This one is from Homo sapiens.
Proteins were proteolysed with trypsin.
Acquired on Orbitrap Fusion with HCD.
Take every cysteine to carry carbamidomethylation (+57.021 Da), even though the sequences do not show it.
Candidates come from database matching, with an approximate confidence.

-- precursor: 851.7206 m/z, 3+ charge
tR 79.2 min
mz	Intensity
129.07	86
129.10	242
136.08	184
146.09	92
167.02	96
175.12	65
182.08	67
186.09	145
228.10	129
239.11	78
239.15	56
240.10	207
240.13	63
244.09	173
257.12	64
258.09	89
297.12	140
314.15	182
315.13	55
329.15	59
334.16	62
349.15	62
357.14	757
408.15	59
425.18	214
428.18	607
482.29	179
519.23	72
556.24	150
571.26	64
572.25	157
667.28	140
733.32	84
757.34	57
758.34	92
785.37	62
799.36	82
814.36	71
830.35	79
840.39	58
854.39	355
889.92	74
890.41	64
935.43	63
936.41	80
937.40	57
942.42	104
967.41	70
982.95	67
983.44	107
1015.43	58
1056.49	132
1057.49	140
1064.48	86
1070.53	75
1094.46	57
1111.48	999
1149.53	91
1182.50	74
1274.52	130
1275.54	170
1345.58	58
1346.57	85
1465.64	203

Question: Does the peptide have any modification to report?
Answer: No, nothing to report.

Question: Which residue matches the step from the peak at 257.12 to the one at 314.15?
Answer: The separation is 57.03, consistent with glycine (G) at residue mass 57.02.

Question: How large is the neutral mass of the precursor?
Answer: The expression (m/z − 1.00728) × 3 evaluates to 2552.140 Da.

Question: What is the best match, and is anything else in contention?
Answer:
1) QQGQFWGQKPWSQHYHQGYY: 0.99

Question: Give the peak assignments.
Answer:
425.18 b4-NH3
240.10 b2-NH3
1465.64 y11
136.08 immonium Y
314.15 b3
572.25 b5-NH3
667.28 y5
297.12 b3-NH3
1056.49 y16²⁺
942.42 b8-H2O
733.32 y11²⁺
799.36 int PWSQHY
830.35 y6
239.11 b2-H2O
1070.53 b9-H2O
889.92 y14²⁺
1182.50 y9
519.23 int GQFW
814.36 b7-H2O
967.41 y7
982.95 y15²⁺
182.08 y1
571.26 b5-H2O
257.12 b2
935.43 b15-NH3²⁺
785.37 b13-NH3²⁺
349.15 int QGY
757.34 b6-H2O

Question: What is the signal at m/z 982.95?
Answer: The ion y15²⁺ accounts for m/z 982.95: the last 15 residues (WGQKPWSQHYHQGYY), charge 2+.

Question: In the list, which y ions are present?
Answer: y1, y5, y6, y7, y9, y11, y14, y15 and y16.

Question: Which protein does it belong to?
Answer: Heterogeneous nuclear ribonucleoprotein U (HNRNPU, Q00839), residues 806 to 825.